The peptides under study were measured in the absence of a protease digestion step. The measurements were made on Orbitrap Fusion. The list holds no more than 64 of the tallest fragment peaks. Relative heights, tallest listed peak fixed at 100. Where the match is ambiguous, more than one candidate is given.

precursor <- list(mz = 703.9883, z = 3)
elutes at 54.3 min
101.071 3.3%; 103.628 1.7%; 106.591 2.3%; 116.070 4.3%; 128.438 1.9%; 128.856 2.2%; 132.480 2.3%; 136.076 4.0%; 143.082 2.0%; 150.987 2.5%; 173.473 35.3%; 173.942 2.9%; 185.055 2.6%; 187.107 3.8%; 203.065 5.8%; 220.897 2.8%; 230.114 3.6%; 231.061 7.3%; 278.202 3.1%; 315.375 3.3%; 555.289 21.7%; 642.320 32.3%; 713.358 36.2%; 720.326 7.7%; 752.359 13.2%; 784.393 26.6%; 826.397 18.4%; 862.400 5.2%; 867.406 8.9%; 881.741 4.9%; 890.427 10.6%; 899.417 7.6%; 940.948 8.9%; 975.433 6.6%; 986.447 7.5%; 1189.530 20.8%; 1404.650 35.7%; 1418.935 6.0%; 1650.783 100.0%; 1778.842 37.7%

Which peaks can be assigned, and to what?
116.070 (y1 +P), 555.289 (y5), 642.320 (y6 +S), 713.358 (y7 +A), 784.393 (y8 +A), 899.417 (y9 +D), 986.447 (y10 +S), 1404.650 (y13 +RFD), 752.359 (y14^2+ +V), 1650.783 (y15 +F), 1778.842 (y16 +Q), 231.061 (b2 +DD), 862.400 (b7), 203.065 (a2), 143.082 (int(AA)), 230.114 (int(TQ)), 101.071 (immonium Q)

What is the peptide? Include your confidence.
DDTQFVRFDSDAASPRGEP
Posterior probability: 99%